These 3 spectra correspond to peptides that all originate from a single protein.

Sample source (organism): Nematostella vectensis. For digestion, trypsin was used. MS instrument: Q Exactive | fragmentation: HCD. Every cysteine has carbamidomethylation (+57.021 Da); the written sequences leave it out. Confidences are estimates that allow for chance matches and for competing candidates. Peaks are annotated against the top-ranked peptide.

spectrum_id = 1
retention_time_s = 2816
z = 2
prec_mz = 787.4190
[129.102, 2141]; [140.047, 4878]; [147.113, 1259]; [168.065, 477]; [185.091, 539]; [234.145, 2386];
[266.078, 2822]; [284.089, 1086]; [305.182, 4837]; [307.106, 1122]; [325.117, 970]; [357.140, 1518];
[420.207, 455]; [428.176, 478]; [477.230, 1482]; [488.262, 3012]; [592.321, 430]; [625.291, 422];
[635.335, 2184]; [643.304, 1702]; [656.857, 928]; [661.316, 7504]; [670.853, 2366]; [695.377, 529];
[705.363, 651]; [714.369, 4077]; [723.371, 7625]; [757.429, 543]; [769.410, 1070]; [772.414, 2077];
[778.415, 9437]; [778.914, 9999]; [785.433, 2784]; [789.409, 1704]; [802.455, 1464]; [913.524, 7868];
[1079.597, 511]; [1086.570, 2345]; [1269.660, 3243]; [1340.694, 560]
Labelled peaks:
ion	m/z
y(1) +K	147.113
y(2) +S	234.145
y(3) +A	305.182
y(4) +D	420.207
y(5) +G	477.230
y(7) +PS	661.316
y(8) +K	789.409
y(11) +PTV	1086.570
y(13)++ +FR	695.377
b(2) +SP	185.091
b(4) +FR	488.262
b(7) +PTV	785.433
b(8) +K	913.524
b(12)	1269.660
b(12)++	635.335
b(13) +A	1340.694
b(13)++	670.853
b(14)++ +S	714.369
y(1)-H2O	129.102
y(7)-H2O	643.304
b(10)-H2O	1079.597
b(14)-H2O++	705.363
precursor-H2O++	778.415
precursor-NH3++	778.914
int. PSGD	357.140
int. PSGDA	428.176
Peptide: SPFRPTVKPSGDASK - near certain

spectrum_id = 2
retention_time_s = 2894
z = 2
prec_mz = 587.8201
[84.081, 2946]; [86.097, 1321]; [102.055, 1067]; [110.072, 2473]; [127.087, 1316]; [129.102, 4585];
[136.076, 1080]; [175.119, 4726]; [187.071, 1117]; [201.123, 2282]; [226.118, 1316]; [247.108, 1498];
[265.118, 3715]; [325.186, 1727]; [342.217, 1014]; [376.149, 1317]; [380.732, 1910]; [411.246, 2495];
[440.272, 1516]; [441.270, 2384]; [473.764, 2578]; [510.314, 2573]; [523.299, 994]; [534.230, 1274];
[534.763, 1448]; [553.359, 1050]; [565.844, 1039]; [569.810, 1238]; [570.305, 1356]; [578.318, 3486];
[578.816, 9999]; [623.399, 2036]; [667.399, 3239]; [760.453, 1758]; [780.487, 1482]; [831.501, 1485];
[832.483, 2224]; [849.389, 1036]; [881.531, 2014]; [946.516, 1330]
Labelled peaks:
ion	m/z
y(1) +R	175.119
y(3) +HV	411.246
y(4) +V	510.314
y(5) +L	623.399
y(6) +H	760.453
y(6)++	380.732
y(8) +GE	946.516
y(8)++	473.764
y(9)++ +V	523.299
b(5)-H2O	534.230
a(1)	102.055
a(2)	201.123
precursor-H2O++	578.816
int. GE	187.071
imm. L/I	86.097
imm. H	110.072
Peptide: EVGEHLVHVR - near certain

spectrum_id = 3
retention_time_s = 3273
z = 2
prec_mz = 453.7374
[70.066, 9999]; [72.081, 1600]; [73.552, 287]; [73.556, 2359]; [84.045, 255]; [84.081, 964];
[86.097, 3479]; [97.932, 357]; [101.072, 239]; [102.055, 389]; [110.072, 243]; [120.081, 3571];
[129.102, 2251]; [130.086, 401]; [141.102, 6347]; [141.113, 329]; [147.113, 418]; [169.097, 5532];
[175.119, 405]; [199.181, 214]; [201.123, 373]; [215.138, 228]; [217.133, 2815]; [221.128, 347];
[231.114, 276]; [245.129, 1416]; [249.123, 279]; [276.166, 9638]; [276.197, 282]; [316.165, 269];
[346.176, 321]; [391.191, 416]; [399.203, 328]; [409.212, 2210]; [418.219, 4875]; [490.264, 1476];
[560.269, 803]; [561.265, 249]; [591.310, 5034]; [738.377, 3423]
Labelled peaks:
ion	m/z
y(1) +R	175.119
y(2) +T	276.166
y(3) +D	391.191
y(4) +V	490.264
y(5) +T	591.310
y(6) +F	738.377
y(7)++ +P	418.219
b(2) +AP	169.097
b(3) +F	316.165
y(7)-H2O++	409.212
b(4)-H2O	399.203
a(2)	141.102
int. TV	201.123
int. PF-CO	217.133
int. FT-CO	221.128
int. FT-H2O	231.114
int. PF	245.129
int. FT	249.123
int. PFT	346.176
int. PFTVD	560.269
imm. P	70.066
imm. V	72.081
imm. F	120.081
Peptide: APFTVDTR - near certain

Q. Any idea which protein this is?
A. Calponin-homology (CH) domain-containing protein (NEMVEDRAFT_v1g239614, A7RNL3).